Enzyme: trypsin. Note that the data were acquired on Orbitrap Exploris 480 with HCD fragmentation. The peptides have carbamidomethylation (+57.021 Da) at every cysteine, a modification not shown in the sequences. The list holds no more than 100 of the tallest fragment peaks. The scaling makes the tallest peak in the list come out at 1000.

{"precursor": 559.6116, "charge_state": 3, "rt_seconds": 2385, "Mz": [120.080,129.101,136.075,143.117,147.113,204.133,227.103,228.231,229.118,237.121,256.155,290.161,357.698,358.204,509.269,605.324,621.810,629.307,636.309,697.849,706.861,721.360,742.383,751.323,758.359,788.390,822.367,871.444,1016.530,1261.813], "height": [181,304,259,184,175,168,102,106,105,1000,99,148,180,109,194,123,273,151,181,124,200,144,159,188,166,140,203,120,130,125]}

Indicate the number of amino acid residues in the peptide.
Residues: 16.

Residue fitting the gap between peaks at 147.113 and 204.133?
Here the gap is 57.020, a match for glycine (G) with its residue mass of 57.021.

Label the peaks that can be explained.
{"y1": 147.113, "y2": 204.133, "y6": 636.309, "y7": 751.323, "y8": 822.367, "y12^2": 621.810, "y14^2": 706.861, "y15^2": 788.390, "b6": 629.307, "b7": 742.383, "y1-H2O": 129.101, "y9-CH4SO": 871.444, "y14-H2O^2": 697.849, "a2": 237.121, "immonium Y": 136.075}

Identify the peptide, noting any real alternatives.
TYGLHGILADDM[+15.9949]GLGK
Estimated probability: 90%

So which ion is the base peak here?
m/z 237.121 is identified as a2, representing the first 2 residues (TY), charge 1+, minus CO.